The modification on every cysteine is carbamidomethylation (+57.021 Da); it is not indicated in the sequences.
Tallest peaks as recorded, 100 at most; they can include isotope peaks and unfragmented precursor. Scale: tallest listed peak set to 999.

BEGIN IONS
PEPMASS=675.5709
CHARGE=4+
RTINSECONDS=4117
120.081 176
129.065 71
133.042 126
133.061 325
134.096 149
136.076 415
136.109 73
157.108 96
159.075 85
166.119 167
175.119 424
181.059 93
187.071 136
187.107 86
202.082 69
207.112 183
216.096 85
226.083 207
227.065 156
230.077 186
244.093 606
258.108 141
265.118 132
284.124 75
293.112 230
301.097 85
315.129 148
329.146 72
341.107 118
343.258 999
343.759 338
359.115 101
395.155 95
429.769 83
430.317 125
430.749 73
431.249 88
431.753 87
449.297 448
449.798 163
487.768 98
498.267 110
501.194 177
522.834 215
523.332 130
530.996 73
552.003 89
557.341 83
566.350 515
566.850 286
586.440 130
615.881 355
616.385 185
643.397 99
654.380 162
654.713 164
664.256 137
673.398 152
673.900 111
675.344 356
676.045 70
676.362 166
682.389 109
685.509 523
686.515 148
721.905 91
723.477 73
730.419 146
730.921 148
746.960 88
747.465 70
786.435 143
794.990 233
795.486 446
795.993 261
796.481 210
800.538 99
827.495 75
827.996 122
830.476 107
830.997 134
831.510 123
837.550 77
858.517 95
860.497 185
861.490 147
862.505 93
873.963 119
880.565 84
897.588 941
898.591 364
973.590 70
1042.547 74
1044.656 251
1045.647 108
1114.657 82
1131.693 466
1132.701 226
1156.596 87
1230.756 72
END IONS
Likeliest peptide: DQAGEYECSAENDVSFPDVK(me2)K(me2)VR
Assignment confidence: 90%
Other possibilities: none
Mods: dimethylation on K20 and dimethylation on K21 | Share of listed intensity explained: 67% | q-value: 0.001 | Protein match: Neuronal growth regulator 1 (Negr1, Q80Z24) | Location: 190-212 | Organism: Mus musculus | Residues the ladder does not order: D1-Q2, G4-E5, E7-C8, S9-E11, K21-V22
Peak annotations: 120.08 imm F, 129.07 AG internal, 133.04 imm C(cam), 136.08 imm Y, 157.11 y1-H2O, 159.08 SA internal, 175.12 y1, 187.07 GE internal, 187.11 VS internal, 202.08 ND-CO internal, 216.10 a2, 226.08 b2-H2O, 227.07 b2-NH3, 230.08 ND internal, 244.09 b2, 258.11 AGE internal, 265.12 EY-CO internal, 293.11 EY internal, 315.13 b3, 329.15 NDV internal, 343.26 y5 2+, 343.76 y5 2+ isotope, 430.32 y3, 449.30 y7 2+, 449.80 y7 2+ isotope, 501.19 b5, 522.83 y8 2+, 523.33 y8 2+ isotope, 557.34 y9-H2O 2+, 566.35 y9 2+, 566.85 y9 2+ isotope, 586.44 y4, 615.88 y10 2+, 616.39 y10 2+ isotope, 664.26 b6, 673.40 y11 2+, 673.90 y11 2+ isotope, 685.51 y5, 686.52 y5 isotope, 721.91 y12-NH3 2+, 723.48 PDVK(me2)K(me2)V internal, 730.42 y12 2+, 730.92 y12 2+ isotope, 786.44 y13-NH3 2+, 800.54 y6, 873.96 y15 2+, 880.57 y7-NH3, 897.59 y7, 898.59 y7 isotope, 1044.66 y8, 1114.66 y9-NH3, 1131.69 y9, 1132.70 y9 isotope, 1230.76 y10

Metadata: Material from Mus musculus was analysed. The study asks which neuronal proteins are proteolytically processed during glutamate-induced excitotoxicity, using N-terminomics (TAILS) on cultured mouse cortical neurons. Untreated neurons and neurons treated with 100 µM glutamate, with or without 20 µM calpeptin, for 30 or 240 min were differentially dimethyl-labelled and combined 1:1, in three biological replicates. These runs appear to be fractions of a calpeptin plus glutamate, 240 min, replicate 3 mix. Sample conditions: strain: C57BL/6; material: primary cortical neurons (embryonic, 7 days in vitro); medium: neurobasal medium with B27; extract: N-terminal peptide enrichment (TAILS); fraction: fraction 2. Digested with trypsin. How were the spectra acquired? On LTQ Orbitrap, using HCD.